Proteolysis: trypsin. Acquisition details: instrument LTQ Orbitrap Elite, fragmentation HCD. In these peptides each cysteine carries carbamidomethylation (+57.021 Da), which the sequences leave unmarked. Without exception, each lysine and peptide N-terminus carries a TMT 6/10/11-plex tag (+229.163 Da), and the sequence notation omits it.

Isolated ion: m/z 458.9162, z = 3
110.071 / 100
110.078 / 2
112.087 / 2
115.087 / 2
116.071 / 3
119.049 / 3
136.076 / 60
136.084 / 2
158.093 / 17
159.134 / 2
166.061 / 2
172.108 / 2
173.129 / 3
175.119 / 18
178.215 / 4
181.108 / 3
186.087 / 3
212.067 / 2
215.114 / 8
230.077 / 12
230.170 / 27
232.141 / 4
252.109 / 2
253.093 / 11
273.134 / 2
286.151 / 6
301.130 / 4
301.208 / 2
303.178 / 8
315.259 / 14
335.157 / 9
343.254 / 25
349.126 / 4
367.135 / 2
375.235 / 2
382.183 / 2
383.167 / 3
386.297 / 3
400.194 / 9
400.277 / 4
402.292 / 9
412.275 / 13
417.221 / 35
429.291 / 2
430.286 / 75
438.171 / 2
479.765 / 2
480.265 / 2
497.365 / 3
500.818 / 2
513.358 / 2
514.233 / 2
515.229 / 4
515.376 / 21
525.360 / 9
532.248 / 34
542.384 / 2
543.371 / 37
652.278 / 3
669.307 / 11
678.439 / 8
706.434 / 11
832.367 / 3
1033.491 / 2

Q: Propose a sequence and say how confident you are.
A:
1. ISLYHDNAGR: confident

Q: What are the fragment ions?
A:
110.071  H immonium
430.286  b2+
136.076  Y immonium
543.371  b3+
417.221  y4+
532.248  y5+
230.170  whole tag
343.254  b1+
515.376  a3+
175.119  y1+
158.093  y1-NH3+
315.259  a1+
412.275  b2-H2O+
230.077  int DN
253.093  int HD
706.434  b4+
669.307  y6+
335.157  y6++
525.360  b3-H2O+
402.292  a2+
400.194  y4-NH3+
215.114  y2-NH3+
303.178  y3+
678.439  a4+
286.151  y3-NH3+
232.141  y2+
301.130  int YH
186.087  int NA
832.367  y7+
652.278  y6-NH3+
438.171  int HDNA
480.265  b6++ M+1
367.135  int HDN
479.765  b6++
273.134  int YH-CO
112.087  R-NH3 immonium
514.233  y5-H2O+

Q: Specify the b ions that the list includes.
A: b1, b2, b3, b4 and b6.

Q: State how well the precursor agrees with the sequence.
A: Error in ppm: +1.0 (calculated m/z 458.9158).